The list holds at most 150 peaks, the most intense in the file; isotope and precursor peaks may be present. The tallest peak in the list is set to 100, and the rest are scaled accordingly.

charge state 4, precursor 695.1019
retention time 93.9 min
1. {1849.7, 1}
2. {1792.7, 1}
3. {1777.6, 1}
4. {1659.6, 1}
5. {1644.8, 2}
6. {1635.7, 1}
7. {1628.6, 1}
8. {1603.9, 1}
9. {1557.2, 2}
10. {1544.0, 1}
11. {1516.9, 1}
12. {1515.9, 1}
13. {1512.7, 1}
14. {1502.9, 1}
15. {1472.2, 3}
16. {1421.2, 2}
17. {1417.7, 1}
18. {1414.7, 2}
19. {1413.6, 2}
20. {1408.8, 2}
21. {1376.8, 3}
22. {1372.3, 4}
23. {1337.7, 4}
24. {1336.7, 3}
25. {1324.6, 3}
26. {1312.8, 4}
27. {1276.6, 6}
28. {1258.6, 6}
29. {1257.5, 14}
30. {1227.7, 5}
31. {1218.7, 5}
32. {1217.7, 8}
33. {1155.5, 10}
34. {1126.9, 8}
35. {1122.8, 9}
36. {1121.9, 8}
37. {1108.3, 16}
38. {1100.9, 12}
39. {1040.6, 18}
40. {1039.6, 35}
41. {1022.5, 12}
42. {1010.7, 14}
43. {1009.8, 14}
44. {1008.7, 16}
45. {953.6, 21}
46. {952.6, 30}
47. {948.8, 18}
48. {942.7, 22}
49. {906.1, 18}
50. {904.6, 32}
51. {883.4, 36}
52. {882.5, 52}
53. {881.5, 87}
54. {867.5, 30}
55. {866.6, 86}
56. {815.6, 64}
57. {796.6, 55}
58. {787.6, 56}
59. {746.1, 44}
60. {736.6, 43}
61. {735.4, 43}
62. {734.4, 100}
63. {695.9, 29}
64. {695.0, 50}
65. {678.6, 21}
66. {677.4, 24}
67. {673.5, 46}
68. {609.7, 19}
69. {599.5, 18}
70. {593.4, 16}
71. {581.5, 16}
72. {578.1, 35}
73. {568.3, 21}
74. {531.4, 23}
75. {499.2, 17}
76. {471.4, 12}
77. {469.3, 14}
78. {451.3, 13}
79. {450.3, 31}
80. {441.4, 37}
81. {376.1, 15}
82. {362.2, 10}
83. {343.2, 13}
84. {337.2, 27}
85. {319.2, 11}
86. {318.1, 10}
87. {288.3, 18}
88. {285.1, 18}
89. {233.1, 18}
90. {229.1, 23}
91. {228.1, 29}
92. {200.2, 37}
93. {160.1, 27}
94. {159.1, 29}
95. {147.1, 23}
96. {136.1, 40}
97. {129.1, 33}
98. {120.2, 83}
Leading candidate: NLDKSIDNKALYDTFSAFGNILSCK (high)
Modified residues: none
Theoretical neutral mass: 2776.3742 Da
Mass error: +1.6 ppm
Neutral mass: 2776.378 Da
Order not fixed by the main ion series: N1-L2, K4-D13, S23-C24
Interpreted peaks:
- immonium F, 120.2
- y1-H2O, 129.1
- immonium Y, 136.1
- y1, 147.1
- a2, 200.2
- b2, 228.1
- y2-NH3, 233.1
- y3-H2O, 319.2
- y3, 337.2
- b3, 343.2
- y8^2, 441.4
- y4, 450.3
- y4 isotope, 451.3
- b14^3, 531.4
- b16^3, 609.7
- y6, 677.4
- y7, 734.4
- y7 isotope, 735.4
- b13^2, 746.1
- b14-H2O^2, 787.6
- b14^2, 796.6
- y16-H2O^2, 866.6
- y8, 881.5
- y8 isotope, 882.5
- b16-H2O^2, 904.6
- b17^2, 948.8
- y9, 952.6
- y9 isotope, 953.6
- b18^2 or y10-NH3, 1022.5
- y10, 1039.6
- y10 isotope, 1040.6
- b20^2, 1108.3
- b21-H2O^2, 1155.5

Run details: The sample under study is from Mus musculus. Sample conditions: strain: TX1072 female embryonic stem cell line or derived clone; material: embryonic stem cell nuclear extract; extract: anti-FLAG immunoprecipitation, on-bead digest. Proteins were subjected to digestion with trypsin. MS/MS on Orbitrap Fusion, fragmentation by HCD. The fragment scans are low resolution (about ±0.5 m/z).